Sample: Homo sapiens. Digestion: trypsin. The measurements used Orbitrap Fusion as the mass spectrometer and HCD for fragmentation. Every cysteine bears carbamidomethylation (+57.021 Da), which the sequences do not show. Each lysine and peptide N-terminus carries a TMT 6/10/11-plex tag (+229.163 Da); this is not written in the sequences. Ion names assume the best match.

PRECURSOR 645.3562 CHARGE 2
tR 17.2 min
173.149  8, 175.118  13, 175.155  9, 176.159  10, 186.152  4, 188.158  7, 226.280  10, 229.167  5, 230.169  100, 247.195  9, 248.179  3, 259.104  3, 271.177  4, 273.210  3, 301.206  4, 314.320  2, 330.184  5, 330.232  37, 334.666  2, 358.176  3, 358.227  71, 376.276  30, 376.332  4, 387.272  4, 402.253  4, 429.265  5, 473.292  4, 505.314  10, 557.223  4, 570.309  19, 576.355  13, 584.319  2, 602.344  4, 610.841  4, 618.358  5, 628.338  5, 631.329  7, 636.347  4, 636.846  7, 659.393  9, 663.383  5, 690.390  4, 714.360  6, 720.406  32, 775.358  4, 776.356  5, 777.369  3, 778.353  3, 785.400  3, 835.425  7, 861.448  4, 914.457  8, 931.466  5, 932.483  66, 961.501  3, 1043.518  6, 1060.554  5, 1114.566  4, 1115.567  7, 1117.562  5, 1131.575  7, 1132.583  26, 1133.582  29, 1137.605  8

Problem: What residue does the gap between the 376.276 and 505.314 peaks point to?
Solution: Gap 129.038: glutamate (E), residue mass 129.043.

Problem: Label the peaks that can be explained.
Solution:
m/z 376.276: y1
m/z 505.314: y2
m/z 576.355: y3
m/z 663.383: y4
m/z 720.406: y5
m/z 835.425: y6
m/z 932.483: y7
m/z 358.227: b1
m/z 570.309: b3
m/z 714.360: b5
m/z 785.400: b6
m/z 914.457: b7
m/z 330.232: a1
m/z 636.347: precursor-H2O^2+
m/z 636.846: precursor-NH3^2+
m/z 230.169: cleaved tag

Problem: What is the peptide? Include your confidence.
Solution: QPDGSAEK (0.99)